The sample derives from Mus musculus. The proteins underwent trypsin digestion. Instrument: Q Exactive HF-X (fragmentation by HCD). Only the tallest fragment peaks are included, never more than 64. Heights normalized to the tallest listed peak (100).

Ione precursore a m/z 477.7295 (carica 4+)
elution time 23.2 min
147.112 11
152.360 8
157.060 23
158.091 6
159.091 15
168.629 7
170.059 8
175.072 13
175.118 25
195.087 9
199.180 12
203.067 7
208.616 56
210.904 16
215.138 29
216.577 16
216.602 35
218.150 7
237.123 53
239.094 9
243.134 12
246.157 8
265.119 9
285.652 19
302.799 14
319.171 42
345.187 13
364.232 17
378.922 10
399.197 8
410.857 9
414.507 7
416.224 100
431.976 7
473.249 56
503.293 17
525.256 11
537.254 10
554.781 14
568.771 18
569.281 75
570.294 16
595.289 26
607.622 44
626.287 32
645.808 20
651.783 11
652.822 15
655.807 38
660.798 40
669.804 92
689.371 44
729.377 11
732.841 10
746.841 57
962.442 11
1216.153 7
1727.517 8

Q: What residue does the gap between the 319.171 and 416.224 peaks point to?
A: With a residue mass of 97.053, proline (P) matches the gap of 97.053.

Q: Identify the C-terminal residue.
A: Arginine, R.

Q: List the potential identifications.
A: SDGRTSSGFRAESPGPGSR
Confidence: 99%
Other possibilities: none found

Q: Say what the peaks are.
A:
175.118 → y1
319.171 → y3
416.224 → y4
208.616 → y4 2+
473.249 → y5
237.123 → y5 2+
570.294 → y6
285.652 → y6 2+
652.822 → y13 2+
569.281 → y17 3+
607.622 → y18 3+
203.067 → b2
626.287 → b12 2+
669.804 → b13 2+
746.841 → b15 2+
158.091 → y1-NH3
399.197 → y4-NH3
660.798 → b13-H2O 2+
175.072 → a2
345.187 → int RTS

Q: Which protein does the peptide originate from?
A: E3 ubiquitin-protein ligase MYCBP2 (Mycbp2, Q7TPH6), residues 2872 to 2890.

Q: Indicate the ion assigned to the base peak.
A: The ion y4 accounts for m/z 416.224: the last 4 residues (PGSR), charge 1+.

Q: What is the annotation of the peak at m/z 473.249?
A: The ion observed at m/z 473.249 is y5. It represents the last 5 residues (GPGSR), charge 1+.